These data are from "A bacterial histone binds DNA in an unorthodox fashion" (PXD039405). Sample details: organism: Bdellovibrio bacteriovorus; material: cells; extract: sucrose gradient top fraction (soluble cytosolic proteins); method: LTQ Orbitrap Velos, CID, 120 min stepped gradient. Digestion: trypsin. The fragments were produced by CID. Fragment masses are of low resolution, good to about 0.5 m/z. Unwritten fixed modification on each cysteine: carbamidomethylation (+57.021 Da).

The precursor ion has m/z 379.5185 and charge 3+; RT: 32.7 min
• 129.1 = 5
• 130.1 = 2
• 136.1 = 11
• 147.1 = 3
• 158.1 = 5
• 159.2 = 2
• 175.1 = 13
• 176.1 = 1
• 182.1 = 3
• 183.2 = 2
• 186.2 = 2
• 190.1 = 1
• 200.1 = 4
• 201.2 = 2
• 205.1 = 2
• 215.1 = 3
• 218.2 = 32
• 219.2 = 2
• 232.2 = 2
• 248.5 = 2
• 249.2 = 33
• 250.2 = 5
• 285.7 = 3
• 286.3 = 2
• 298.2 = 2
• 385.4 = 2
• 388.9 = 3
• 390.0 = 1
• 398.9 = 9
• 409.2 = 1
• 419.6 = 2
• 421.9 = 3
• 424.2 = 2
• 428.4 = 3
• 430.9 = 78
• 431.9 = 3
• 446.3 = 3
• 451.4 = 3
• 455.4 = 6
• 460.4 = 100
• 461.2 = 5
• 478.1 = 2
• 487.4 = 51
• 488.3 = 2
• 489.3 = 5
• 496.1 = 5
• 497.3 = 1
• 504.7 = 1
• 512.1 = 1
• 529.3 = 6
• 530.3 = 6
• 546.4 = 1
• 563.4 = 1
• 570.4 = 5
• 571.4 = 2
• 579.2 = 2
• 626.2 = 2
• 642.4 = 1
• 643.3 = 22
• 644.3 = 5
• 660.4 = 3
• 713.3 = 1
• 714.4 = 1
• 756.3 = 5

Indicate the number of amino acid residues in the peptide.
10 residues in total.

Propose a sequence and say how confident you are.
YLM[Oxidation]SHGVDAK, confident, 99%

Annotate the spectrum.
y1+ 147.1 | y2+ 218.2 | y5+ 489.3 | y6+ 626.2 | y8++ 430.9 | y9++ 487.4 | b8++ 460.4 | y1-H2O+ 129.1 | y2-H2O+ 200.1 | a2+ 249.2 | imm(Y) 136.1

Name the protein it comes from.
Aconitate hydratase (acnA, Q6MIH9, Bdellovibrio bacteriovorus), residues 695 to 704.

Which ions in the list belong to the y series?
y1, y2, y5, y6, y8 and y9.

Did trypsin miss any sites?
None.

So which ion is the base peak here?
The signal at m/z 460.4 is annotated b8++: the first 8 residues (YLMSHGVD), charge 2+.